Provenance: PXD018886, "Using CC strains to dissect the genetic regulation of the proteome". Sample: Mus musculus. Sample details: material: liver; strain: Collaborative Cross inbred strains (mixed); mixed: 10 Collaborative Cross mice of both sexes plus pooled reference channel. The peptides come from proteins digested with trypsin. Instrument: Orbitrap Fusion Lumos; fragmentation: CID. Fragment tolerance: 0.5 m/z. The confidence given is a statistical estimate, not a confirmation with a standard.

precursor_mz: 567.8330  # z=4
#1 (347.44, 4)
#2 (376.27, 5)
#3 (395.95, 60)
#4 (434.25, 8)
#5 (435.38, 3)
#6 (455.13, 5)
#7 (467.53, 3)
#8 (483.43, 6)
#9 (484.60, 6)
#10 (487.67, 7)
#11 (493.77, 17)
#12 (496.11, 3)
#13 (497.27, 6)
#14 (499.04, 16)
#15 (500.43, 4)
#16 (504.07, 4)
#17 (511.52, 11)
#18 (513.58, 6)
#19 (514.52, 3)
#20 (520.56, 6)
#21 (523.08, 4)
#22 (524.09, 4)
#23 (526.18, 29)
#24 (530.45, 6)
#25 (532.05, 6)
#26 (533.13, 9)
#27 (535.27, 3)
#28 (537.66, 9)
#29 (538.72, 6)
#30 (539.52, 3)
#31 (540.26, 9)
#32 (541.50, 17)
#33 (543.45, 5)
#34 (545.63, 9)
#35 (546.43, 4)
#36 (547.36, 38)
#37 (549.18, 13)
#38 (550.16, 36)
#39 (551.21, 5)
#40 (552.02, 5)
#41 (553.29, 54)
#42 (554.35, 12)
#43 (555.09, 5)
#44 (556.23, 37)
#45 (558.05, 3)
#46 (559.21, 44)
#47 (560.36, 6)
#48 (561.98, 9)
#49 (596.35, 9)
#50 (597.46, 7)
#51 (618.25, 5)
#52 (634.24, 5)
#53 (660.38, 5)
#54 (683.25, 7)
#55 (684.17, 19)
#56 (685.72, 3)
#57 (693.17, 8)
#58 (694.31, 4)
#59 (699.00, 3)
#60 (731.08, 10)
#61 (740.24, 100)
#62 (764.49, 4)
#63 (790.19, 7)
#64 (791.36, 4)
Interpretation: (tmt)-LVGLDGTVIHMLPPPPVQR
Assignment confidence: 0.80
Alternatives: none found
Ion assignments:
- 740.24: b12++
- 499.04: y4
- 549.18: b9++
- 540.26: b9-H2O++
- 693.17: y6
- 790.19: y7
- 791.36: y7 isotope
- 694.31: y6 isotope